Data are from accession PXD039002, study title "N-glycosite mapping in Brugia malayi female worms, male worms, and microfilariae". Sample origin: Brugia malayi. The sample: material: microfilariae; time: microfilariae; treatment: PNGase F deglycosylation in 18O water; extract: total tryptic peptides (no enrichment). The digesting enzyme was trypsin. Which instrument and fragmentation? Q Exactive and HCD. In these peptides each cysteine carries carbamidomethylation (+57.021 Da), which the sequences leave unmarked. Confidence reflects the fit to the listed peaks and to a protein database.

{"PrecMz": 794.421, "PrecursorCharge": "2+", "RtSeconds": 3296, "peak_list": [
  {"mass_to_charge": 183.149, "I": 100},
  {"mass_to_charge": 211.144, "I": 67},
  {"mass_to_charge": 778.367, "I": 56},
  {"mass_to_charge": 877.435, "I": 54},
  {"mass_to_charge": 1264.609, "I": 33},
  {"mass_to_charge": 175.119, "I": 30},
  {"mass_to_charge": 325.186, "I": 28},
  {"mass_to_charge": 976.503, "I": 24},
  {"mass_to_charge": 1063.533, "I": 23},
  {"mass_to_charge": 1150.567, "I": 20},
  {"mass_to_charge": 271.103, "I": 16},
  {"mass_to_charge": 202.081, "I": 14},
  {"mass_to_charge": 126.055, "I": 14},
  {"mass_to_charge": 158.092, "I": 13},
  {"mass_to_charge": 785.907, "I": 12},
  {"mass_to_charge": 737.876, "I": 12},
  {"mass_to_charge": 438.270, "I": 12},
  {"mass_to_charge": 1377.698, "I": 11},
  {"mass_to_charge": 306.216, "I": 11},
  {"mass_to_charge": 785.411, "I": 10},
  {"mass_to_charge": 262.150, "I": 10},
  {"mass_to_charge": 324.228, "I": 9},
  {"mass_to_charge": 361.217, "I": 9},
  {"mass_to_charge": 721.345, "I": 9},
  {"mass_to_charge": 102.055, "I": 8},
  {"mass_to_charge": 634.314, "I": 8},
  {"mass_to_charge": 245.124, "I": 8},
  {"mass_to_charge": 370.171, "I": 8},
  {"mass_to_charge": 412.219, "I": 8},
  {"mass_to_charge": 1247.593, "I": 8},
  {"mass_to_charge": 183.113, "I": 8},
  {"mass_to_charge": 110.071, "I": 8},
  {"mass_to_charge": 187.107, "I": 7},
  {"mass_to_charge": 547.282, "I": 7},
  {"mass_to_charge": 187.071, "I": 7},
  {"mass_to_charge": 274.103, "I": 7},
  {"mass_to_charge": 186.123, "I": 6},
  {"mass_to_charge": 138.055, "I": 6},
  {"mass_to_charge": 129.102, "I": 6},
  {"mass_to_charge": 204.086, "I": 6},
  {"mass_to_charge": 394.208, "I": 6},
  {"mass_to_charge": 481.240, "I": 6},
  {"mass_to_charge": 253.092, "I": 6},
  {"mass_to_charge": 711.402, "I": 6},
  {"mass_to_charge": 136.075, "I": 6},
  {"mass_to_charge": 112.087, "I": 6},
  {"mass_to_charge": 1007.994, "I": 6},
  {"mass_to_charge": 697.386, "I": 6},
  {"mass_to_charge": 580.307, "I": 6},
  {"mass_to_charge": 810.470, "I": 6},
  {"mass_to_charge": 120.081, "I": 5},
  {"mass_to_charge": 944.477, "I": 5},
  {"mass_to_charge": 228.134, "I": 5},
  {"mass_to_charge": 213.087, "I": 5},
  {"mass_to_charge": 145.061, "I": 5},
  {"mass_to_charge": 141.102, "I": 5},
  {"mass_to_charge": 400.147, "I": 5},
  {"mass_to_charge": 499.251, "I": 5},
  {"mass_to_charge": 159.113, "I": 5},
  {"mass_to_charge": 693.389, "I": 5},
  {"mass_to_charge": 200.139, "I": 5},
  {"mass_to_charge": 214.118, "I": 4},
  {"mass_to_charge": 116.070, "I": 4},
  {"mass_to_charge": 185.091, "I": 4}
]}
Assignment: LPINSSVVGSSGEVSR
P(correct): 99%
PTMs: none
Chemical formula: C66H114N20O25
Monoisotopic mass: 1586.8264 Da
Share of listed intensity explained: 81%
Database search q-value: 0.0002
Assignments: y1 at 175.119, y2 at 262.150, y3 at 361.217, y5 at 547.282, y6 at 634.314, y7 at 721.345, y8 at 778.367, y9 at 877.435, y10 at 976.503, y11 at 1063.533, y12 at 1150.567, y13 at 1264.609, y14 at 1377.698, y15^2 at 737.876, b2 at 211.144, b3 at 324.228, b4 at 438.270, b7 at 711.402, b8 at 810.470, y1-17 at 158.092, y2-17 at 245.124, y13-17 at 1247.593, b3-18 at 306.216, b7-18 at 693.389, a2 at 183.149, precursor-18^2 at 785.411, precursor-17^2 at 785.907, int. GS at 145.061, int. SV-28 at 159.113, int. GE at 187.071, int. SV at 187.107, int. IN-28 at 200.139, int. NS at 202.081, int. IN at 228.134, int. SGE at 274.103, int. PIN at 325.186, int. PINS at 412.219, int. PINSS at 499.251, imm. E at 102.055, imm. R-17 at 112.087